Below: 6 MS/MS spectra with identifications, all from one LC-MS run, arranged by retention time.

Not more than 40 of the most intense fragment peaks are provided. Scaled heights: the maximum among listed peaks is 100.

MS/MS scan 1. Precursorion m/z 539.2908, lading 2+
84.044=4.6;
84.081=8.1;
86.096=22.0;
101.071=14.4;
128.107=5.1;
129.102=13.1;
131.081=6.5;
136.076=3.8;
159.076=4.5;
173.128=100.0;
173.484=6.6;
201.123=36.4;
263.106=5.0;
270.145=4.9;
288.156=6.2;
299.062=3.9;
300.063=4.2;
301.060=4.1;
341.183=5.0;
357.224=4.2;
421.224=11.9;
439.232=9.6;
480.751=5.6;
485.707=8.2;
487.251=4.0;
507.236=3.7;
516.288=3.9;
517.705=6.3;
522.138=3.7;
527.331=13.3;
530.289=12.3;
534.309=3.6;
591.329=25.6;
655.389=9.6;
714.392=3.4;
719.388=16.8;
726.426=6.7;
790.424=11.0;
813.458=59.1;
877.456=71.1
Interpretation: TVSAQGIRM[+15.9949]V
Certainty: confident, 99%
Fragment matches: {"y3": 421.22, "y4": 534.31, "y5": 591.33, "y6": 719.39, "y7": 790.42, "y8": 877.46, "y8²⁺": 439.23, "b2": 201.12, "b3": 288.16, "b5": 487.25, "b8": 813.46, "b9²⁺": 480.75, "y3-CH4SO": 357.22, "y5-CH4SO": 527.33, "y6-CH4SO": 655.39, "y7-CH4SO": 726.43, "b3-H2O": 270.15, "b4-H2O": 341.18, "a2": 173.13, "prec-H2O²⁺": 530.29, "internal-SA-CO": 131.08, "internal-SA": 159.08, "immonium Q-NH3": 84.04, "immonium L/I": 86.10, "immonium Q": 101.07}

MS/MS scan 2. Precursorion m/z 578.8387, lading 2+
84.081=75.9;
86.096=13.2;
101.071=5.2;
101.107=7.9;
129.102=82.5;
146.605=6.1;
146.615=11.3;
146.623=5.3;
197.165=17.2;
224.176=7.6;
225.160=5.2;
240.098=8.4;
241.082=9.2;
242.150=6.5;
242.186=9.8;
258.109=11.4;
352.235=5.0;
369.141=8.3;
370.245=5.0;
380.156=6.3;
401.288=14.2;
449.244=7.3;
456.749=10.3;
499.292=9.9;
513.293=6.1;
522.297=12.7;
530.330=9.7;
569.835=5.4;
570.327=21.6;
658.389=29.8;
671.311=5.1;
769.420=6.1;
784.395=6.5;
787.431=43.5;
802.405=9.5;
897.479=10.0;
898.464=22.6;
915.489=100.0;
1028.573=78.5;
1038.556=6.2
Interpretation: KLQEQERLL
Certainty: confident, 99%
Fragment matches: {"y3": 401.29, "y4": 530.33, "y5": 658.39, "y6": 787.43, "y7": 915.49, "y8": 1028.57, "b2": 242.19, "b3": 370.25, "b4": 499.29, "b7²⁺": 456.75, "b8²⁺": 513.29, "y6-H2O": 769.42, "y7-H2O": 897.48, "y7-NH3": 898.46, "y7-H2O²⁺": 449.24, "b2-H2O": 224.18, "b2-NH3": 225.16, "b3-H2O": 352.24, "a1": 101.11, "prec-H2O²⁺": 569.84, "prec-NH3²⁺": 570.33, "internal-QE-H2O": 240.10, "internal-LQ": 242.15, "internal-QE": 258.11, "immonium K-NH3": 84.08, "immonium L/I": 86.10, "immonium Q": 101.07}

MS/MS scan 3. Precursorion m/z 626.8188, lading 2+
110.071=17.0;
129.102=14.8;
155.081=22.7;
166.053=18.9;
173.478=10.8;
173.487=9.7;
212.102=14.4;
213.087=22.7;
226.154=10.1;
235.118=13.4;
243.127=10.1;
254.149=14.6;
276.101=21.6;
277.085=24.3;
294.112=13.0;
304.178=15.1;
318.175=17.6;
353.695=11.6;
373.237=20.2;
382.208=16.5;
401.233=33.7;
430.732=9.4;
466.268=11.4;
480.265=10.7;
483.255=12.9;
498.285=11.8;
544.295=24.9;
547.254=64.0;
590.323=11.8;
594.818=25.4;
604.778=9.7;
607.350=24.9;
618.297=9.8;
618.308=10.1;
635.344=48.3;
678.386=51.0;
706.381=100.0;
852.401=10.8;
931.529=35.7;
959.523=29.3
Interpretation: RMLPHAPGVQM[+15.9949]
Certainty: confident, 99%
Fragment matches: {"y1": 166.05, "y2": 294.11, "y5": 547.25, "y6": 618.30, "y8": 852.40, "b3": 401.23, "b4": 498.29, "b5": 635.34, "b5²⁺": 318.18, "b6": 706.38, "b6²⁺": 353.70, "b8²⁺": 430.73, "b9": 959.52, "b9²⁺": 480.27, "b10²⁺": 544.30, "y2-H2O": 276.10, "y2-NH3": 277.09, "y5-CH4SO": 483.26, "a3": 373.24, "a5": 607.35, "a6": 678.39, "a9": 931.53, "prec-CH4SO²⁺": 594.82, "prec-NH3²⁺": 618.31, "internal-PG": 155.08, "internal-PH": 235.12, "internal-PGV": 254.15, "internal-PGVQ": 382.21, "immonium H": 110.07}

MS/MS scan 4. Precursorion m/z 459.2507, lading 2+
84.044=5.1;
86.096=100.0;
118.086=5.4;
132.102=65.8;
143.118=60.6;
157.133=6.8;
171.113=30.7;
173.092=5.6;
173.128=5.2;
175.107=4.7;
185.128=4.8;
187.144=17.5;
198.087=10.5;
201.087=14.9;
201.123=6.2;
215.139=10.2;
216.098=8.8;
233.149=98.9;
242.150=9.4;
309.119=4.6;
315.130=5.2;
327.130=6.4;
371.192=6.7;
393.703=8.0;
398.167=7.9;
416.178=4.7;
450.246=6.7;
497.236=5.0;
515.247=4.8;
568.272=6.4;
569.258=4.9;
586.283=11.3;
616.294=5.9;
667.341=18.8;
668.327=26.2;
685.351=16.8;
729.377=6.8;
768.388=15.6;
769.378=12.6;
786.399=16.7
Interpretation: GLAENTVTI
Certainty: confident, 99%
Fragment matches: {"y1": 132.10, "y2": 233.15, "b2": 171.11, "b3": 242.15, "b4": 371.19, "b6": 586.28, "b7": 685.35, "b8": 786.40, "y2-H2O": 215.14, "y7-H2O": 729.38, "b6-H2O": 568.27, "b6-NH3": 569.26, "b7-H2O": 667.34, "b7-NH3": 668.33, "b8-H2O": 768.39, "b8-NH3": 769.38, "a2": 143.12, "prec-H2O²⁺": 450.25, "internal-LA-CO": 157.13, "internal-AE-CO": 173.09, "internal-TV-CO": 173.13, "internal-LA": 185.13, "internal-NT-H2O": 198.09, "internal-AE": 201.09, "internal-TV": 201.12, "internal-NT": 216.10, "internal-AEN": 315.13, "internal-AENT": 416.18, "immonium E-H2O": 84.04, "immonium L/I": 86.10}

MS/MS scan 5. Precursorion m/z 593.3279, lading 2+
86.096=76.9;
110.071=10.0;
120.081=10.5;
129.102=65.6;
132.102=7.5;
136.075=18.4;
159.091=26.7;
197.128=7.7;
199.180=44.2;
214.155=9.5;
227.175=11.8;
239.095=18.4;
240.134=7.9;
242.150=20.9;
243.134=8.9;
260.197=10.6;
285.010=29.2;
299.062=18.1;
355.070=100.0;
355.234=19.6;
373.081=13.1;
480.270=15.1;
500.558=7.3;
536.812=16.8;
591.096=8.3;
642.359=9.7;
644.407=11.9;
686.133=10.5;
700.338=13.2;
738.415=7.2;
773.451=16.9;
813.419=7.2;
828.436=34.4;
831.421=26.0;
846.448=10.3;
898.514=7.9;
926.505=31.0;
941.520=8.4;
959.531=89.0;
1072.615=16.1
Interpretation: QLLPASQSTQL
Certainty: confident, 99%
Fragment matches: {"y1": 132.10, "y8": 831.42, "b2": 242.15, "b3": 355.23, "b7": 738.42, "y2-NH3": 243.13, "a2": 214.16, "immonium L/I": 86.10}

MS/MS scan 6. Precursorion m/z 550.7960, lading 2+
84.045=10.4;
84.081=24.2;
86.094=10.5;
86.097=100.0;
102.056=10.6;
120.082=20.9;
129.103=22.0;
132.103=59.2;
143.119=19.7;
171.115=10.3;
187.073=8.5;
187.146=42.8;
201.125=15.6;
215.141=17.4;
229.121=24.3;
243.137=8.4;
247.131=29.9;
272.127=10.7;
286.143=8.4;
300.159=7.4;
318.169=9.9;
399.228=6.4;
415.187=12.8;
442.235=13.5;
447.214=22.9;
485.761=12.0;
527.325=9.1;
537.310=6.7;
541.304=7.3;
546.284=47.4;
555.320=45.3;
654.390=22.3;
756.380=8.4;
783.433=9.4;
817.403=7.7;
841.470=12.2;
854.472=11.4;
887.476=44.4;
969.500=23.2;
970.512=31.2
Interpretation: GLIDGVVEADL
Certainty: confident, 99%
Fragment matches: {"y1": 132.10, "y2": 247.13, "y3": 318.17, "y4": 447.21, "y5": 546.28, "y8": 817.40, "b2": 171.12, "b4": 399.23, "b6": 555.32, "b7": 654.39, "b8": 783.43, "b9": 854.47, "b10": 969.50, "y2-H2O": 229.12, "y3-H2O": 300.16, "b6-H2O": 537.31, "a2": 143.12, "a6": 527.33, "internal-AD": 187.07, "internal-DGV": 272.13, "internal-IDG": 286.14, "internal-VEAD": 415.19, "immonium E-H2O": 84.05, "immonium L/I": 86.10, "immonium E": 102.06}

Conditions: The sample was taken from Homo sapiens. The study characterises the HLA class I immunopeptidome of an Ewing sarcoma cell line expressing HLA-A*02:01 to find presented epitopes of the tumour-associated antigen LOXHD1. Cells were analysed before and after interferon gamma exposure, and the eluted peptides were fractionated into pools before LC-MS. No protease digestion was performed before the peptides were measured. MS instrument: Orbitrap Fusion | fragmentation: HCD.